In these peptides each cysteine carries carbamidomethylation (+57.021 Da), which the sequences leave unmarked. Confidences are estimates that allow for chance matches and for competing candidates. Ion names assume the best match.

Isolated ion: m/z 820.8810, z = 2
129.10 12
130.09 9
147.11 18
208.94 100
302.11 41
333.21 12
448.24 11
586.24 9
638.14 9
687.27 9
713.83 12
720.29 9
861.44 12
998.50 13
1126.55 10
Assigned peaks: 147.11: y1 | 998.50: y9 | 129.10: y1-H2O | 713.83: y13 2+ | 333.21: y3 | 861.44: y8 | 448.24: y4 | 1126.55: y10 | 130.09: y1-NH3
Peptide: VDNADQHANLDDSVK
ID confidence: 0.99
Modifications: none
Precursor mass error: +2.2 ppm
Bonds covered: 7 of 14
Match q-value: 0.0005

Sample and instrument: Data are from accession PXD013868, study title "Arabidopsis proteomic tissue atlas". The sample is from Arabidopsis thaliana. Conditions of this sample: strain: Columbia-0; genotype: wild type. Proteolysis: trypsin. Acquired on Q Exactive HF with HCD.